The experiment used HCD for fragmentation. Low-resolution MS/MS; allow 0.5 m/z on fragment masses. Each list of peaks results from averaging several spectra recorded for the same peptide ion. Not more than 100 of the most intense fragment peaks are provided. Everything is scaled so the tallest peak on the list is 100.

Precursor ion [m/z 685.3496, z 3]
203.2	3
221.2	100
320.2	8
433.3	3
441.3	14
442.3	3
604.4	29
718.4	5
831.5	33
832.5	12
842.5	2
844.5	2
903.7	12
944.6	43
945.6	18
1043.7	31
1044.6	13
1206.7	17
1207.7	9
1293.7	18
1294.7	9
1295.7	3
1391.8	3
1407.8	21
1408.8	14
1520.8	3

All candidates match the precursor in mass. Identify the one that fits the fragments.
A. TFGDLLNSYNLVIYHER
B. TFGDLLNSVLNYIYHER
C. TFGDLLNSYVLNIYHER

C

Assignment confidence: 99%
Peaks accounted for: 221.2 -> a2, 441.3 -> y3, 442.3 -> y3 M+1, 604.4 -> y4, 831.5 -> y6, 832.5 -> y6 M+1, 903.7 -> y15²⁺, 944.6 -> y7, 945.6 -> y7 M+1, 1043.7 -> y8, 1044.6 -> y8 M+1, 1206.7 -> y9, 1207.7 -> y9 M+1, 1293.7 -> y10, 1294.7 -> y10 M+1, 1407.8 -> y11, 1408.8 -> y11 M+1, 1520.8 -> y12